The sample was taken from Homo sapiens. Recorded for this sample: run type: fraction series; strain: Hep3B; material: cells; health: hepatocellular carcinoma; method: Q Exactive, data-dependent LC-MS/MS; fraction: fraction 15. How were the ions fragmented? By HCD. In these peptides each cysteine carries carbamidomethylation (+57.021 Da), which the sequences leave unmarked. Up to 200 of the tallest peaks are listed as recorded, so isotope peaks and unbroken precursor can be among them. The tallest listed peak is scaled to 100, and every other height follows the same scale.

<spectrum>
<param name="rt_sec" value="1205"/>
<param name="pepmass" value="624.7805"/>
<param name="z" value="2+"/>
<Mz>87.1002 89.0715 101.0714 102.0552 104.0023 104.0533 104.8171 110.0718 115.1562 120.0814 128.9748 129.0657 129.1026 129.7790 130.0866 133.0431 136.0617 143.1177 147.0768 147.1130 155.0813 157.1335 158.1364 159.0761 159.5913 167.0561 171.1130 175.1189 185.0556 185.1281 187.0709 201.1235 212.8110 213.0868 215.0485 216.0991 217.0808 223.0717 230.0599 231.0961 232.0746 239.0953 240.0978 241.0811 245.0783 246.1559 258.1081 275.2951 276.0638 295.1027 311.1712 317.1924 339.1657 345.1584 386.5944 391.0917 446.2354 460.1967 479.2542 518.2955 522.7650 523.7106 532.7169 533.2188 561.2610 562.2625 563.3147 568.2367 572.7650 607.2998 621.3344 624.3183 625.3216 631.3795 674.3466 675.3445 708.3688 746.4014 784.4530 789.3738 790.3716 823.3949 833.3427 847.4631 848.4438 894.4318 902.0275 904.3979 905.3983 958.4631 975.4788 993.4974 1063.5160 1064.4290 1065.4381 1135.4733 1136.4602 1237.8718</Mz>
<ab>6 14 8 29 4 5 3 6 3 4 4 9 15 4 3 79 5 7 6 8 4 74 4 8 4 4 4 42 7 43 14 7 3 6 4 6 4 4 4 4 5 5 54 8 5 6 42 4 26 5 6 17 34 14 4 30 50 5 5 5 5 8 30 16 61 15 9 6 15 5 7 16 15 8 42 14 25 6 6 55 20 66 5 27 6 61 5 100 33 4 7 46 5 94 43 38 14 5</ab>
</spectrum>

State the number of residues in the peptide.
It has 11 residues.

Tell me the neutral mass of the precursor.
First m/z − 1.00728, then × 2: 1247.546 Da.

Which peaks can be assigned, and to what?
175.1189: y1; 246.1559: y2; 317.1924: y3; 446.2354: y4; 561.2610: y5; 674.3466: y6; 789.3738: y7; 904.3979: y8; 1064.4290: y9; 532.7169: y9++; 1135.4733: y10; 568.2367: y10++; 185.1281: b2; 345.1584: b3; 523.7106: y9-H2O++; 157.1335: a2; 217.0808: int DE-CO; 232.0746: int AC; 245.0783: int DE; 276.0638: int CD; 391.0917: int CDD; 102.0552: E immonium; 133.0431: C(cam) immonium; 158.1364: a2 iso1; 533.2188: y9++ iso1; 562.2625: y5 iso1; 675.3445: y6 iso1; 790.3716: y7 iso1; 905.3983: y8 iso1; 1065.4381: y9 iso1

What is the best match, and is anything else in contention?
LACDDLDEAAR - near certain

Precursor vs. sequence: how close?
theoretical_mz=624.7799; error=+1.0 ppm.

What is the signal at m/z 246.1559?
The peak at m/z 246.1559 comes from y2, that is, the last 2 residues (AR), charge 1+.

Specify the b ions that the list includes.
b2 and b3.

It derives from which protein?
Succinate--CoA ligase [ADP-forming] subunit beta, mitochondrial (SUCLA2, Q9P2R7), residues 428 to 438.